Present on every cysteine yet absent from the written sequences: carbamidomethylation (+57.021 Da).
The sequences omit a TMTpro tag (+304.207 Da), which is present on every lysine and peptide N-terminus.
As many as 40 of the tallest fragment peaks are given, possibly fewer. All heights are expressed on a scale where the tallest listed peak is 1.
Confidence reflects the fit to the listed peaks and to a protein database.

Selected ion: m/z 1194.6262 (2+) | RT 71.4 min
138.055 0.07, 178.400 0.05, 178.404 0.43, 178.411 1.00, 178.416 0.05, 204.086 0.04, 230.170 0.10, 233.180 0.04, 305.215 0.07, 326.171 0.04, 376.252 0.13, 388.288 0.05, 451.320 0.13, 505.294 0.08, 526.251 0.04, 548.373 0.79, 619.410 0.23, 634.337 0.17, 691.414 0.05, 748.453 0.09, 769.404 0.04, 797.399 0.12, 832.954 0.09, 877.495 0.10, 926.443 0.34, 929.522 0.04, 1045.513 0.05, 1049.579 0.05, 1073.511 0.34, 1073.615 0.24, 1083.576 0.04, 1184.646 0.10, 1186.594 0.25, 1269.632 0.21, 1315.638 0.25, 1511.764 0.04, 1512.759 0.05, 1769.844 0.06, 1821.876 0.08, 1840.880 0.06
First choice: AEEYEFLT[Formyl]PVEEAPK
Confidence: 90%
PTMs: formylation on T8 | Calculated monoisotopic mass: 2387.2394 Da | Mass error: -0.6 ppm | Intensity explained: 61% | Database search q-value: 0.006 | Protein: Rho GDP-dissociation inhibitor 1 (ARHGDIA, P52565) | Residues: 153-167 | Protein's organism: Homo sapiens | Neutral mass: 2387.238 Da | Order taken from the database: P9-V10
Labelled peaks: 305.215 is tag ion; 326.171 is internal-T[Formyl]PV; 376.252 is b1; 451.320 is y1; 505.294 is b2; 526.251 is internal-PVEEA; 548.373 is y2; 619.410 is y3; 634.337 is b3; 748.453 is y4; 769.404 is a4; 797.399 is b4; 877.495 is y5; 926.443 is b5; 1045.513 is a6; 1073.511 is b6; 1073.615 is y7; 1184.646 is y8-18; 1186.594 is b7; 1315.638 is b8; 1511.764 is b10; 1512.759 is b10 isotope; 1769.844 is b12; 1840.880 is b13

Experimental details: Species: Homo sapiens. Sample details: strain: HCT116; material: cell lysate; extract: soluble fraction after 48-58 °C heat gradient; multiplexed treatments: water control, O-acetyl-ADP-ribose, ADP-ribose, nicotinamide, NAD, AMP (1 mM each). Protein cleavage by trypsin. Instrument and fragmentation method: Orbitrap Fusion Lumos, HCD.